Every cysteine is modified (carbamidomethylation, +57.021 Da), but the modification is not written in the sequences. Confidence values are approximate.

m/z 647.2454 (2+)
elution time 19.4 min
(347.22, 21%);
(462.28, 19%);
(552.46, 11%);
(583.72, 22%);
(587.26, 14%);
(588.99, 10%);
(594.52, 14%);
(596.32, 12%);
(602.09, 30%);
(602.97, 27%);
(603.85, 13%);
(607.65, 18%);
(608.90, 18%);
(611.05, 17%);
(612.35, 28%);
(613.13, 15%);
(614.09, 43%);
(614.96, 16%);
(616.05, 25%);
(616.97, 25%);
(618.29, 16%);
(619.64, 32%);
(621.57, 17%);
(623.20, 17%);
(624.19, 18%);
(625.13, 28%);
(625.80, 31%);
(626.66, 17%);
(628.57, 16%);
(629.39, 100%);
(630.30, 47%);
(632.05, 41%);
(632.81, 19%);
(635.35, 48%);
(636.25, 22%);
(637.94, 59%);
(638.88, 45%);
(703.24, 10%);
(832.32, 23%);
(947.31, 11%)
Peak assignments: no assignments
Best match: no confident match
Neutral mass: 1292.476 Da

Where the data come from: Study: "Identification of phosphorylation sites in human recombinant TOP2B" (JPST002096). The sample was prepared from Homo sapiens. Recorded for this sample: strain: HEK293 (protein source); material: recombinant deubiquitinated TOP2B protein, gel band; method: nano C18 LC-MS/MS, LTQ-Orbitrap Velos Pro, CID top-10. Proteins were digested with trypsin. Fragmentation = CID. Fragment m/z values are accurate only to about 0.5.